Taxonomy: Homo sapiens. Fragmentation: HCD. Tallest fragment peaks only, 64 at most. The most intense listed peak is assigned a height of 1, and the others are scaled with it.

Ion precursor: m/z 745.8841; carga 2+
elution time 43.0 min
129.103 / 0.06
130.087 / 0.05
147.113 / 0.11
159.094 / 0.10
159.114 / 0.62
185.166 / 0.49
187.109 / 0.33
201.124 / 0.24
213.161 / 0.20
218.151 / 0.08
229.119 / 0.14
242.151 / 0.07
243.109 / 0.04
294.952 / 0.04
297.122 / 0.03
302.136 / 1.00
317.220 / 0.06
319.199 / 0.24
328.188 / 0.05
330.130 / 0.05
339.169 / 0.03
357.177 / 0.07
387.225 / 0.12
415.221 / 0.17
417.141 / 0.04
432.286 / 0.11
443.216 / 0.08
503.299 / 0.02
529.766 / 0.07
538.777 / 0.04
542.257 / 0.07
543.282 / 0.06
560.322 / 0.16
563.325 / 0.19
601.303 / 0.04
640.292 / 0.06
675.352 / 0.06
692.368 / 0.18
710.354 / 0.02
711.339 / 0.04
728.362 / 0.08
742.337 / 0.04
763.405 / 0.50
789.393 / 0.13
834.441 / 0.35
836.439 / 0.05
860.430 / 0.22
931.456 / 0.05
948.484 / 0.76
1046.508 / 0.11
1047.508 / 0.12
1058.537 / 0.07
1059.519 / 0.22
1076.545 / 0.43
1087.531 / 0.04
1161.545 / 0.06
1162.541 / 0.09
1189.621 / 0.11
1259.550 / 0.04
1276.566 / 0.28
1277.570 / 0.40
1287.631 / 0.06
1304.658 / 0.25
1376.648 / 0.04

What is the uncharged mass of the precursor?
1489.754 Da, from (m/z − 1.00728) × 2.

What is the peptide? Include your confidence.
1) SVDLQNAAEMLTAK [firm, 99%]

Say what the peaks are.
129.10 -> y1-H2O, 130.09 -> y1-NH3, 147.11 -> y1, 159.11 -> a2, 187.11 -> b2, 201.12 -> y2-NH3, 218.15 -> y2, 229.12 -> internal DL, 242.15 -> internal LQ, 243.11 -> internal QN, 302.14 -> b3, 319.20 -> y3, 328.19 -> internal VDL, 357.18 -> internal DLQ, 387.23 -> a4, 415.22 -> b4, 432.29 -> y4, 529.77 -> y10-H2O²⁺, 538.78 -> y10²⁺, 543.28 -> b5, 563.33 -> y5, 640.29 -> b6-NH3, 692.37 -> y6, 710.35 -> b7-H2O, 711.34 -> b7-NH3, 728.36 -> b7, 763.41 -> y7, 834.44 -> y8, 931.46 -> y9-NH3, 948.48 -> y9, 1058.54 -> y10-H2O, 1059.52 -> y10-NH3, 1076.55 -> y10, 1189.62 -> y11, 1287.63 -> y12-NH3, 1304.66 -> y12